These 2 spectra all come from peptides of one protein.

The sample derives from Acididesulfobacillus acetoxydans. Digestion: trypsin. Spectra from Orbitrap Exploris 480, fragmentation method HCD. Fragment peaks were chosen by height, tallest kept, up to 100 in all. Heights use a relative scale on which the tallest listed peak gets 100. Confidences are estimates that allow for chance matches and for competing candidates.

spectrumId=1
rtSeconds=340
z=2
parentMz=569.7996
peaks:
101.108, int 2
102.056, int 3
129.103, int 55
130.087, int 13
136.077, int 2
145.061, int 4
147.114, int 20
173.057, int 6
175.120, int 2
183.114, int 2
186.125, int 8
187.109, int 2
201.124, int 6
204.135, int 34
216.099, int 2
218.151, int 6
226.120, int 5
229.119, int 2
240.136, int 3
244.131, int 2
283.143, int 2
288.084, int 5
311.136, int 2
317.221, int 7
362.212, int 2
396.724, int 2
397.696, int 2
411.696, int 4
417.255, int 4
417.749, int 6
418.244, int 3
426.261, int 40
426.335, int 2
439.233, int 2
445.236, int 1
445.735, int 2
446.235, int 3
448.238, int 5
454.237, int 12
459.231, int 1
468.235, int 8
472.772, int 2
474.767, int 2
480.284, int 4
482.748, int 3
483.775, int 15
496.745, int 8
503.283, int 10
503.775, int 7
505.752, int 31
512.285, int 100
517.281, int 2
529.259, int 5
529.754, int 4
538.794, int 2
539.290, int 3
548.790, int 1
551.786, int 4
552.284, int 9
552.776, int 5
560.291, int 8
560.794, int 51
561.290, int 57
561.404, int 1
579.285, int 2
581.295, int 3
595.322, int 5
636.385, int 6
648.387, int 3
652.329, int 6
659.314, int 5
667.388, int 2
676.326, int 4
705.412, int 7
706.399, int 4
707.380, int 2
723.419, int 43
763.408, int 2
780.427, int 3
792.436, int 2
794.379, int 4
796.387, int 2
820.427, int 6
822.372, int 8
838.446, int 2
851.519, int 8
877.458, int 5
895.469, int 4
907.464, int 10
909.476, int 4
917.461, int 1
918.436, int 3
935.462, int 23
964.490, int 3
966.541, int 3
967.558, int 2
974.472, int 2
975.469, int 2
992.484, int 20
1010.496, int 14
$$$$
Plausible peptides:
1. DGDKSRYLGK - 99%
Assignments: 101.11 -> imm(K); 129.10 -> y1-H2O; 130.09 -> y1-NH3; 136.08 -> imm(Y); 145.06 -> a2; 147.11 -> y1; 173.06 -> b2; 186.13 -> y2-H2O; 187.11 -> y2-NH3; 204.14 -> y2; 244.13 -> internal-DK; 288.08 -> b3; 317.22 -> y3; 362.21 -> y6 2+; 411.70 -> b7 2+; 417.26 -> y7-H2O 2+; 417.75 -> y7-NH3 2+; 426.26 -> y7 2+; 459.23 -> b8-H2O 2+; 468.24 -> b8 2+; 474.77 -> y8-H2O 2+; 480.28 -> y4; 483.78 -> y8 2+; 496.75 -> b9 2+; 503.28 -> y9-H2O 2+; 503.78 -> y9-NH3 2+; 512.29 -> y9 2+; 560.79 -> precursor-H2O 2+; 561.29 -> precursor-NH3 2+; 636.39 -> y5; 659.31 -> b6; 705.41 -> y6-H2O; 723.42 -> y6; 794.38 -> a7; 822.37 -> b7; 851.52 -> y7; 907.46 -> a8; 917.46 -> b8-H2O; 918.44 -> b8-NH3; 935.46 -> b8; 964.49 -> a9; 966.54 -> y8; 974.47 -> b9-H2O; 992.48 -> b9
Likely co-fragmented peptide: EVEKAYAEAK, charge 2, m/z 569.30; its peaks: 218.15 -> y2; 229.12 -> b2; 581.30 -> y5; 652.33 -> y6; 780.43 -> y7; 909.48 -> y8

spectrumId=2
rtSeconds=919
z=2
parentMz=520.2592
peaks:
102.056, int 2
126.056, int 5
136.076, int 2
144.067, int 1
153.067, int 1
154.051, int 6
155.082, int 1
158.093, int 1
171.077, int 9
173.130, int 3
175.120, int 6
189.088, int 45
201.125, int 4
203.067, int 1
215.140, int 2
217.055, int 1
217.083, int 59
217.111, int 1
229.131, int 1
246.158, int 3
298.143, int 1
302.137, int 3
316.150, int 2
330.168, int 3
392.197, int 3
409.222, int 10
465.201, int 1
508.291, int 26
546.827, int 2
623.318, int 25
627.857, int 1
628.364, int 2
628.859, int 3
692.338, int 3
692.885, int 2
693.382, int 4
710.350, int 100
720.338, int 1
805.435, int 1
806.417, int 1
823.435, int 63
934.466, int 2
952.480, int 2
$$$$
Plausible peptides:
1. SEISDVYAR - 99%
Assignments: 102.06 -> imm(E); 136.08 -> imm(Y); 158.09 -> y1-NH3; 173.13 -> internal-IS-CO; 175.12 -> y1; 189.09 -> a2; 201.13 -> internal-IS; 203.07 -> internal-SD; 217.08 -> b2; 229.13 -> y2-NH3; 246.16 -> y2; 298.14 -> internal-ISD-H2O; 302.14 -> internal-SDV; 316.15 -> internal-ISD; 330.17 -> b3; 392.20 -> y3-NH3; 409.22 -> y3; 465.20 -> internal-SDVY; 508.29 -> y4; 623.32 -> y5; 692.34 -> y6-H2O; 710.35 -> y6; 823.44 -> y7; 934.47 -> y8-H2O; 952.48 -> y8

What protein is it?
Enolase (eno, A0A8S0W6A8).

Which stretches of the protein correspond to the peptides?
SEISDVYAR (2-10), DGDKSRYLGK (53-62).

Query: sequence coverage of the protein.
19/425 residues (4%).